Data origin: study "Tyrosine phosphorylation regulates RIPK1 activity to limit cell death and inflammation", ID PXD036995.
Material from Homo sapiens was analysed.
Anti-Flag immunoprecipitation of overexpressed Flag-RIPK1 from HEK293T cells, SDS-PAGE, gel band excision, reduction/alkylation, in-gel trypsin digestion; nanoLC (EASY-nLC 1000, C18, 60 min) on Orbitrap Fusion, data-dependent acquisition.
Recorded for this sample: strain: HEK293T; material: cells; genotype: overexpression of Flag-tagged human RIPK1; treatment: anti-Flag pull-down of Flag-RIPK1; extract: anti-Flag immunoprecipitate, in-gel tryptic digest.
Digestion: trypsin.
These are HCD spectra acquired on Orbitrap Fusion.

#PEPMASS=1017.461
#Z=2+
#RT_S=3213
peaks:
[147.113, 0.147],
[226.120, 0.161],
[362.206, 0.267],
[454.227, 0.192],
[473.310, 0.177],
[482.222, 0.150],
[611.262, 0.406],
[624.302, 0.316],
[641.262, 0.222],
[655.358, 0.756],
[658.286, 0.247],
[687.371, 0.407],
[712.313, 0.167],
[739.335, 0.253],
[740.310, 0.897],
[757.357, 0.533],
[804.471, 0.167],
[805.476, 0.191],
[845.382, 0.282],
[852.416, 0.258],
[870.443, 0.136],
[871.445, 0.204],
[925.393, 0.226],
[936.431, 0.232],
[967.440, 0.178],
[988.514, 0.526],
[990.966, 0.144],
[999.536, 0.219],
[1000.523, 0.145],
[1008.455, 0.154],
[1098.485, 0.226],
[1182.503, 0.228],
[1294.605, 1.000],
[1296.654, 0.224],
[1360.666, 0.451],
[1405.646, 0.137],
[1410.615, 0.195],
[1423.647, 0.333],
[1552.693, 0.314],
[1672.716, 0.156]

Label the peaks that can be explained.
y1 147.113, y3 362.206, y5 624.302, y6 739.335, y7 852.416, y8 967.440, y9 1098.485, y11 1294.605, y12 1423.647, y13 1552.693, y14^2 845.382, y15^2 925.393, b4 482.222, b5 611.262, b6 740.310, b8 936.431, b10 1182.503, b12 1410.615, b14 1672.716, y12-18 1405.646, a4 454.227, a6 712.313, precursor-18^2 1008.455

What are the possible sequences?
* IAC[+57.0215]HEEPVMDLDFDSQK [99%]